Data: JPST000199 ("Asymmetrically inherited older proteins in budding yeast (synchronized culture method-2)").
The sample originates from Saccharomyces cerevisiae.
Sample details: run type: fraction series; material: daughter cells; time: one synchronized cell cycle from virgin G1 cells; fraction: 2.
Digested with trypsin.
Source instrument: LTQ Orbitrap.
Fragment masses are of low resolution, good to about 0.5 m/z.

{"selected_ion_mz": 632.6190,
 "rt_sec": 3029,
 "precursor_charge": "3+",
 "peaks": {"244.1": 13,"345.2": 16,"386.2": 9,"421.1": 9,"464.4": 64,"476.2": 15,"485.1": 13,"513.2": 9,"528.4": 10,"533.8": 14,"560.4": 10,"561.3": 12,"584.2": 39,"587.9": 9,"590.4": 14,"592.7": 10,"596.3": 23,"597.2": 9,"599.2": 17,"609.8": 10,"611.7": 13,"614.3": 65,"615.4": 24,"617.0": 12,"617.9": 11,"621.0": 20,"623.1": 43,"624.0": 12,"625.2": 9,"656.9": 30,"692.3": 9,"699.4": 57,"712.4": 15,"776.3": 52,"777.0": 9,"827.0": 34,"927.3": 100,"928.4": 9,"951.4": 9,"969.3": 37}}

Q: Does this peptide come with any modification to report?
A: No, none to report.

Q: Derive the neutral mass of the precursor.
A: 1894.835 Da; that is (m/z − 1.00728) times 3.

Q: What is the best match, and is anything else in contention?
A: NETPAAQEQPMPDNEPK
Reliability: firm, 99%

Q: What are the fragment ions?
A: 699.4 (y6) | 927.3 (y8) | 464.4 (y8++) | 528.4 (y9++) | 592.7 (y10++) | 656.9 (y11++) | 692.3 (y12++) | 776.3 (y14++) | 345.2 (b3) | 513.2 (b5) | 584.2 (b6) | 712.4 (b7) | 421.1 (b8++) | 969.3 (b9) | 533.8 (b10++) | 599.2 (b11++) | 951.4 (b9-H2O) | 590.4 (b11-H2O++) | 244.1 (y2 or b2) | 485.1 (b9++ or a5) | 827.0 (y15++ or b15++) | 928.4 (y8 iso1)

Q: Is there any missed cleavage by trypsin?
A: Missed sites: 0.